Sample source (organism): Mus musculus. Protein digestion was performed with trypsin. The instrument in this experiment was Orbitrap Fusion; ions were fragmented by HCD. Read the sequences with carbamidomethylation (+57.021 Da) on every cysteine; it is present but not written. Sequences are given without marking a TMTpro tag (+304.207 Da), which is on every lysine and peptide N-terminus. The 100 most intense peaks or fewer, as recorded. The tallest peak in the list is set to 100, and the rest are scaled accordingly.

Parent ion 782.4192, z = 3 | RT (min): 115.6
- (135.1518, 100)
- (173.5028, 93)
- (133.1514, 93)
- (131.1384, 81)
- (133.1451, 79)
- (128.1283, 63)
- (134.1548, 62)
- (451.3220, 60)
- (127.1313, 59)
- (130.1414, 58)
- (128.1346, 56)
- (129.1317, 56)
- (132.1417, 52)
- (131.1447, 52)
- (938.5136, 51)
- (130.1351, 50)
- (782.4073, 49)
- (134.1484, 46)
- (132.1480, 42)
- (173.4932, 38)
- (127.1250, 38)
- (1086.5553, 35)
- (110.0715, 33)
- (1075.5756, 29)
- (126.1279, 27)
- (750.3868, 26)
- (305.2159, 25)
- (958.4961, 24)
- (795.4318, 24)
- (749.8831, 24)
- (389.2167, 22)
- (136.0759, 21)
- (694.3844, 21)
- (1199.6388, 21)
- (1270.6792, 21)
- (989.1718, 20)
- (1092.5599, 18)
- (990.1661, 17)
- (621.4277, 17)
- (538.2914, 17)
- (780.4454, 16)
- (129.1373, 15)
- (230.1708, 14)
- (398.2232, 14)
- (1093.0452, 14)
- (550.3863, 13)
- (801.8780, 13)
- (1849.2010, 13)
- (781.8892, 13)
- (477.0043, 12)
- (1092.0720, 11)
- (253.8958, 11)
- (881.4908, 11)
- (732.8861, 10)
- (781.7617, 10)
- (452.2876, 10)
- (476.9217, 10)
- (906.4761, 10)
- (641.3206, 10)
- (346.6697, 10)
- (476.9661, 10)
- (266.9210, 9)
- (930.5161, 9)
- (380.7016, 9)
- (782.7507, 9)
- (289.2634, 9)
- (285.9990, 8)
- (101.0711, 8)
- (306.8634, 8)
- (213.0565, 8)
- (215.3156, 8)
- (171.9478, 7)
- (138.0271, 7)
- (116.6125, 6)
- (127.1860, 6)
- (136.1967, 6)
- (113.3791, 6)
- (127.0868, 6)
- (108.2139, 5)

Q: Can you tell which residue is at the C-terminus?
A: That is lysine (K).

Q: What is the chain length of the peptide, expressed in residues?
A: Residues: 15.

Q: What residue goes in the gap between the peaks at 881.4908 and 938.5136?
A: Between the peaks lies a gap of 57.0228, matching glycine (G), for which the residue mass is 57.0215.

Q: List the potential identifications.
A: FNQTYQLAHGTAEEK (99%)

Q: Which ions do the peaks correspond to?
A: 101.0711 is Q immonium; 110.0715 is H immonium; 126.1279 is tag reporter; 127.1250 is tag reporter; 127.1313 is tag reporter; 128.1283 is tag reporter; 128.1346 is tag reporter; 129.1317 is tag reporter; 129.1373 is tag reporter; 130.1351 is tag reporter; 130.1414 is tag reporter; 131.1384 is tag reporter; 131.1447 is tag reporter; 132.1417 is tag reporter; 132.1480 is tag reporter; 133.1451 is tag reporter; 133.1514 is tag reporter; 134.1484 is tag reporter; 134.1548 is tag reporter; 135.1518 is tag reporter; 136.0759 is Y immonium; 305.2159 is intact tag; 451.3220 is y(1); 452.2876 is b(1); 538.2914 is y(7)²⁺; 694.3844 is b(3); 732.8861 is b(10)²⁺; 780.4454 is y(4); 795.4318 is b(4); 881.4908 is y(5); 938.5136 is y(6); 958.4961 is b(5); 1075.5756 is y(7); 1086.5553 is b(6); 1199.6388 is b(7); 1270.6792 is b(8)

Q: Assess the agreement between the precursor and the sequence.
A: Since the calculated m/z is 782.4176, the error works out to +2.1 ppm.

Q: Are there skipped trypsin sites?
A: None.

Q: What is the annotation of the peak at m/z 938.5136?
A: m/z 938.5136 is due to y(6), that is, the last 6 residues (GTAEEK), charge 1+.

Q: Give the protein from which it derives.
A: Tubulin--tyrosine ligase-like protein 12 (Ttll12, Q3UDE2), residues 168 to 182.